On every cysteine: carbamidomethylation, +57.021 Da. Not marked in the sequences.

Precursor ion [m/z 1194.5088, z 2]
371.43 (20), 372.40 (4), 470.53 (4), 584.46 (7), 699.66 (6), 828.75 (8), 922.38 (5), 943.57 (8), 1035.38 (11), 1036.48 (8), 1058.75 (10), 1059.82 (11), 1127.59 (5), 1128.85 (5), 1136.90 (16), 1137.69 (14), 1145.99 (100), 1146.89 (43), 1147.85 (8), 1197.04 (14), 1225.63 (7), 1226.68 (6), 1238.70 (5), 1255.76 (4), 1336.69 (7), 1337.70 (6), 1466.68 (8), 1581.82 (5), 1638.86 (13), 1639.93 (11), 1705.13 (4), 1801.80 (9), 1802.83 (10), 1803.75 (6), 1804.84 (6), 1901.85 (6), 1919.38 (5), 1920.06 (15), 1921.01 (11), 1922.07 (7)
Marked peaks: 371.43 -> y3 +PVR, 470.53 -> y4 +V, 584.46 -> y5 +N, 699.66 -> y6 +D, 828.75 -> y7 +E, 943.57 -> y8 +D, 1058.75 -> y9 +D, 1225.63 -> y10 +S(ph), 1466.68 -> y12 +IQ, 1581.82 -> y13 +D, 1638.86 -> y14 +G, 1801.80 -> y15 +Y, 922.38 -> b8, 1035.38 -> b9 +I, 1127.59 -> y10-98, 1255.76 -> y11-98, 1336.69 -> y11-17, 1901.85 -> b16-17, 1920.06 -> b17-98, 1145.99 -> precursor-98^2, 372.40 -> y3 isotope, 1036.48 -> b9 isotope, 1226.68 -> y10 isotope, 1337.70 -> y11-17 isotope, 1639.93 -> y14 isotope, 1802.83 -> y15 isotope, 1921.01 -> b17-98 isotope
Suggested sequence: TGIWEYGDIQS(ph)DDEDNVPVR
Confidence: 99%
Close rivals: nothing close
PTMs: phosphorylation on S11
Elemental formula: C99H147N26O41P
Calculated mass: 2386.9955 Da
Share of listed intensity explained: 69%
From protein: Ribonuclease TUDOR 2 (TSN2, Q9FLT0)
Measured neutral mass: 2387.003 Da
Order not shown by the fragments: T1-E5, P18-R20

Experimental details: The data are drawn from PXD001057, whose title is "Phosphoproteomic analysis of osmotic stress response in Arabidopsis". The biological material was derived from Arabidopsis thaliana. Conditions of this sample: strain: Columbia-0; genotype: wild type; time: 10 d growth, 5 min treatment; medium: modified Murashige and Skoog liquid medium with 1% sucrose; extract: soluble fraction, phosphopeptides enriched by TiO2; fraction: SCX fraction 4. Instrument: LTQ Orbitrap. Expect fragment mass errors of up to 0.5 m/z.